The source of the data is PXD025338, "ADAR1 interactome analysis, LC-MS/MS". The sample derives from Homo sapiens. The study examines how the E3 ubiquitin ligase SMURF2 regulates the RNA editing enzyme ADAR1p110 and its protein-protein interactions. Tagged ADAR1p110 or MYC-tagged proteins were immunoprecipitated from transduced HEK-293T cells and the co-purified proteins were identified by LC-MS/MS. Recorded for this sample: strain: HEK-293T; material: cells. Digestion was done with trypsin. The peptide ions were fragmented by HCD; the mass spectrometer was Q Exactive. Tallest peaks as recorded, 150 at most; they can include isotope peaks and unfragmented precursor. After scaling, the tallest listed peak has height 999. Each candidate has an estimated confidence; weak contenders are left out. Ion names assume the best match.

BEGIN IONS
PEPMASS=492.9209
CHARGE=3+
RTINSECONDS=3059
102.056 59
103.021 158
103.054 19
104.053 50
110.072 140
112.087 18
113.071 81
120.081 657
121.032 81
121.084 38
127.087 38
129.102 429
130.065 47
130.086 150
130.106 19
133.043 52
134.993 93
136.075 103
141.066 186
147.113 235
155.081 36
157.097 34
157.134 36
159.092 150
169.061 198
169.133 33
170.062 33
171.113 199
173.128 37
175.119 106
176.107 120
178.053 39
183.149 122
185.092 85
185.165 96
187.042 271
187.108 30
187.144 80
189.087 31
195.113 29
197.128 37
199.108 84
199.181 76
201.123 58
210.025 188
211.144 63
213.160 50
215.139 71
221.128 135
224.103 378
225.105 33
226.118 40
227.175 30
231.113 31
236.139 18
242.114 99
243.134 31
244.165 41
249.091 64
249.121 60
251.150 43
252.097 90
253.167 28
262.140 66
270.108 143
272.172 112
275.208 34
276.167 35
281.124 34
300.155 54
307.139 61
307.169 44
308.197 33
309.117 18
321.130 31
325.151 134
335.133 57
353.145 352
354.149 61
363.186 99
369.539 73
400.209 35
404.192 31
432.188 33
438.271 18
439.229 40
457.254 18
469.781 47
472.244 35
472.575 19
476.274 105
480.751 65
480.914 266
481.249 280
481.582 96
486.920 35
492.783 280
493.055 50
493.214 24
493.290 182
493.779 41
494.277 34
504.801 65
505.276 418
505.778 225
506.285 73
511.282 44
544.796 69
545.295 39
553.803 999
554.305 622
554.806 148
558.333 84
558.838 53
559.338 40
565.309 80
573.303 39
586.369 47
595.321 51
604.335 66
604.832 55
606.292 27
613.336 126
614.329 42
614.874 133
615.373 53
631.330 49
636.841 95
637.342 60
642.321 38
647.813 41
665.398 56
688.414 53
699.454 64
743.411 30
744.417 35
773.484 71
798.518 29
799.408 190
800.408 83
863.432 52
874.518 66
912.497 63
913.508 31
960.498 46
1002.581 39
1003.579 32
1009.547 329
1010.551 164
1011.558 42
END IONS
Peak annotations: 110.07: imm H, 129.10: y1-H2O, 130.09: y1-NH3, 130.11: y1-H2O 13C, 141.07: a2, 147.11: y1, 159.09: imm W, 169.06: b2, 170.06: b2 13C, 242.11: a3, 252.10: b3-H2O, 262.14: y2, 270.11: b3, 300.16: internal TTP, 307.17: y5++, 308.20: internal PPI, 353.15: b4-H2O, 354.15: b4-H2O 13C, 363.19: y3, 400.21: y6++, 476.27: y4, 486.92: p-H2O+++, 494.28: internal PPIW, 505.28: y8++, 505.78: y8++ 13C, 506.29: y8++ 13C2, 544.80: y9-H2O++, 545.30: y9-H2O++ 13C, 553.80: y9++, 554.31: y9++ 13C, 554.81: y9++ 13C2, 595.32: y5-H2O, 613.34: y5, 744.42: internal PPIWHL, 799.41: y6, 800.41: y6 13C, 912.50: y7, 913.51: y7 13C, 1009.55: y8, 1010.55: y8 13C, 1011.56: y8 13C2
Match: (-17.03)-QGTTPPIWHLTDK
Estimated probability: 0.99
Calculated monoisotopic mass: 1475.7409 Da; Precursor error: -0.0 ppm; Bonds covered: 11 of 12; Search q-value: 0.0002; From protein: Double-stranded RNA-specific adenosine deaminase (ADAR, P55265); Protein positions: 346-358